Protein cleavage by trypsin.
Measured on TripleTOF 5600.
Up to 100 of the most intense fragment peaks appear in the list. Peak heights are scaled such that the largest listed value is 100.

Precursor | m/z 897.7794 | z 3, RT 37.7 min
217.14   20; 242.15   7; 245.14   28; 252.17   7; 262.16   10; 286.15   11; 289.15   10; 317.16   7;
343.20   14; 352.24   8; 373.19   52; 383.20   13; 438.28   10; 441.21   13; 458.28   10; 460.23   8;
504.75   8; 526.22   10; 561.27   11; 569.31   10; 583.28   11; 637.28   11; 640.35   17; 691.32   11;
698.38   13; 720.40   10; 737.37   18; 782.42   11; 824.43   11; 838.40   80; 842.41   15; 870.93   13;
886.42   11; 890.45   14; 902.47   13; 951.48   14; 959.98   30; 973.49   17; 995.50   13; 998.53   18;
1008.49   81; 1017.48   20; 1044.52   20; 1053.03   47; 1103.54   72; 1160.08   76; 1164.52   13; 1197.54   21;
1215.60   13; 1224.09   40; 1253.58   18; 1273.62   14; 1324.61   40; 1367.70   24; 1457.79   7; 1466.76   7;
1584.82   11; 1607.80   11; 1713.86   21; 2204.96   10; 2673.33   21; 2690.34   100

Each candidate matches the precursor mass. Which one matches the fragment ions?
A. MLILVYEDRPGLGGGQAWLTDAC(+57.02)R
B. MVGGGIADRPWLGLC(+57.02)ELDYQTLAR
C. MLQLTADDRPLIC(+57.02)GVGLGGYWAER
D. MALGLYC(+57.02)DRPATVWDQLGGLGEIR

The answer is C. Matched fragment ions of the b and y series: 3 for A, 1 for B, 21 for C and 4 for D.

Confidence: 99%
Ions assigned: 1008.49 (y9), 838.40 (y7), 1160.08 (y21++), 1103.54 (y20++), 373.19 (b3), 1053.03 (y19++), 1224.09 (y22++), 1324.61 (y12), 959.98 (y17++), 245.14 (b2), 1367.70 (b12), 1017.48 (y18++), 1044.52 (b9), 217.14 (a2), 640.35 (b6-H2O), 842.41 (b15++), 951.48 (y8), 870.93 (b16++), 902.47 (y16++), 1215.60 (y22-NH3++), 1584.82 (b14), 286.15 (y2-H2O), 561.27 (y4), 824.43 (y15++), 569.31 (b5-H2O), 504.75 (y9++), 242.15 (int. LQ)